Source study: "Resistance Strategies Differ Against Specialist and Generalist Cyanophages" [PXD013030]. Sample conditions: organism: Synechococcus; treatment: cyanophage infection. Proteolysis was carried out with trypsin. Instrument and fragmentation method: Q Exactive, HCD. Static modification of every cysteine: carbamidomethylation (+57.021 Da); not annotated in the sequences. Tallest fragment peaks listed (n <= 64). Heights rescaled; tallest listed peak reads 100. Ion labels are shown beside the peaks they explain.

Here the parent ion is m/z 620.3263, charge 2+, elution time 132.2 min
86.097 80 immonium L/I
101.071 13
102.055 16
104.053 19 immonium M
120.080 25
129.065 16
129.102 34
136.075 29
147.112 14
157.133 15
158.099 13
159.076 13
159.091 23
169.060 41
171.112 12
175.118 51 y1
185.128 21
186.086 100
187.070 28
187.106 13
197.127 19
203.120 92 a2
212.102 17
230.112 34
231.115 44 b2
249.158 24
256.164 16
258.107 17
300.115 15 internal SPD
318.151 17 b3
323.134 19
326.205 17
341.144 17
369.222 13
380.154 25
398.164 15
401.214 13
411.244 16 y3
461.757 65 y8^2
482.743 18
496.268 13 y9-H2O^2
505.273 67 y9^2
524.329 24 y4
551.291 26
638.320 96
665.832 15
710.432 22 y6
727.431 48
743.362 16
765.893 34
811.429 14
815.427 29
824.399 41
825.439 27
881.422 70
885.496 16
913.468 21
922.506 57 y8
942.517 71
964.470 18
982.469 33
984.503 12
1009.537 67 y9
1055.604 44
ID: MVSPDSVLHVR (secure)
Formula: C53H90N16O16S | Intensity explained: 33% | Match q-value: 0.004 | Observed mass: 1238.638 Da | Residues whose order the peaks leave open: M1-V2, P4-D5, S6-V7, H9-V10